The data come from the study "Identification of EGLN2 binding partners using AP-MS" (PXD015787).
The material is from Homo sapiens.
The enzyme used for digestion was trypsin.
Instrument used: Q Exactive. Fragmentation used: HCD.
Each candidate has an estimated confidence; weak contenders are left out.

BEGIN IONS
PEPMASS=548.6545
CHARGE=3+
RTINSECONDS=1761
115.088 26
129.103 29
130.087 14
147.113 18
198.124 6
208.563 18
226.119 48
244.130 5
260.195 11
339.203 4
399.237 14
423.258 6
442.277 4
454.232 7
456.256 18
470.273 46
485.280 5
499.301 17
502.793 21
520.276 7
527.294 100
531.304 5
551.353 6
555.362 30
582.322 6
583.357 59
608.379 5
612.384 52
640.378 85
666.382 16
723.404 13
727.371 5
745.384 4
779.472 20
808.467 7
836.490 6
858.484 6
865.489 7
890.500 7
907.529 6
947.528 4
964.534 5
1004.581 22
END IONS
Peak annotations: y1 = 147.113, y2 = 260.195, y3 = 423.258, y4 = 551.353, y5 = 666.382, y6 = 779.472, y7 = 907.529, y8 = 1004.581, y8++ = 502.793, b3 = 456.256, b4 = 527.294, b5 = 640.378, b7 = 865.489, y1-H2O = 129.103, y1-NH3 = 130.087, y7-NH3 = 890.500, a4 = 499.301, a5 = 612.384, internal-PQ-CO = 198.124, internal-PQ = 226.119, internal-DK = 244.130, internal-IPQ = 339.203, internal-PQID = 454.232, internal-IDKY = 520.276, internal-PQIDK = 582.322, internal-PQIDKY = 745.384
Match: [Carbamidomethyl]-RIEAIPQIDKYLK
ID confidence: possible, 55%
Close rivals: RIE[Carbamidomethyl]AIPQIDKYLK (unlikely, 10%); other (unlikely, 35%)